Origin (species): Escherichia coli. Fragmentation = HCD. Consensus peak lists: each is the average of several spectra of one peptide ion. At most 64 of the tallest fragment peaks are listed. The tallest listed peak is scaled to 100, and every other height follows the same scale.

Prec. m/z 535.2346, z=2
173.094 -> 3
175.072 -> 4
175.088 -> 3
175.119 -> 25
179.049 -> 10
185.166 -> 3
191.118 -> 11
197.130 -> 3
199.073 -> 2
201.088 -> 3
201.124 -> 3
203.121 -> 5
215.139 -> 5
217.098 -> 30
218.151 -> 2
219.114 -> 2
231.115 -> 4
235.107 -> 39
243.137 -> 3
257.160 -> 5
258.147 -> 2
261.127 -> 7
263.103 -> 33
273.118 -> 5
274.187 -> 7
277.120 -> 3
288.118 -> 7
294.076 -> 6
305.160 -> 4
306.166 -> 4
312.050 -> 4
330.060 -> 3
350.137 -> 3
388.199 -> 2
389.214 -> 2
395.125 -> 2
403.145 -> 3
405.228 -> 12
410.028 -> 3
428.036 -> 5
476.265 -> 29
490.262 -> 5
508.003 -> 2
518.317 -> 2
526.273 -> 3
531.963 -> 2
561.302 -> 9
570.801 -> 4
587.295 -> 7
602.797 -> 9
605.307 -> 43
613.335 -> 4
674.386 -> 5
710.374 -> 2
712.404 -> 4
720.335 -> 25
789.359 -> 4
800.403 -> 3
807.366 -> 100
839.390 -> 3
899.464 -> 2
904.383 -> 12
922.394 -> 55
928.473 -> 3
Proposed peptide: FDSDEAMVR
Confidence in the match: 99%
Mods: none
Formula: C44H68N12O17S
Monoisotopic mass: 1068.4546 Da
Protein match: Chaperone protein ClpB (clpB, P63284)
Position in protein: 623-631
Taxon: Escherichia coli
Residues the ladder does not order: none
Peak identities: 173.094: internal EA-28 | 175.119: y1 | 201.088: internal EA | 203.121: internal MV-28 | 231.115: internal MV | 235.107: a2 | 257.160: y2-17 | 263.103: b2 | 274.187: y2 | 350.137: b3 | 388.199: y3-17 | 403.145: internal SDEA | 405.228: y3 | 476.265: y4 | 587.295: y5-18 | 605.307: y5 | 720.335: y6 | 789.359: y7-18 | 807.366: y7 | 904.383: y8-18 | 922.394: y8